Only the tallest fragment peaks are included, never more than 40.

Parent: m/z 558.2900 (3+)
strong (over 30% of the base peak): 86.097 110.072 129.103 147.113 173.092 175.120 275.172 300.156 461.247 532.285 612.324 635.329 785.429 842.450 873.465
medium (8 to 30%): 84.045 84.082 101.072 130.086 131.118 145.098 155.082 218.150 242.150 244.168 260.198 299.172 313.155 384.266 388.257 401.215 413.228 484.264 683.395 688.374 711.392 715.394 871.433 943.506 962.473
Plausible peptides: {"RQQAQVPTEPHPER": "99%"}
Mods: none; Molecular formula: C70H113N25O23; Calculated monoisotopic mass: 1671.8441 Da; Error: +2.4 ppm; Matched intensity: 30%; Cleavages seen: 7 of 13; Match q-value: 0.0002; Observed mass: 1671.848 Da
Assignments: 175.120 [y1+ +R], 401.215 [y3+ +PE], 635.329 [y5+ +PH], 962.473 [y8+ +PTE], 413.228 [b3+ +RQQ], 484.264 [b4+ +A], 612.324 [b5+ +Q], 711.392 [b6+ +V], 683.395 [a6+], 299.172 [internal AQV], 84.045 [E-H2O immonium], 101.072 [Q immonium], 110.072 [H immonium]

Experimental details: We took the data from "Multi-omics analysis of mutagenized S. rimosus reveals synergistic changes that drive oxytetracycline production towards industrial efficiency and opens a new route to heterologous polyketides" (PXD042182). The sample material stems from Streptomyces rimosus subsp. rimosus. Experimental condition: material: cells. The digesting enzyme was trypsin. Mass spectrometer: Q Exactive HF. Processing: isotope clusters collapsed and converted to charge 1; other peaks left as measured.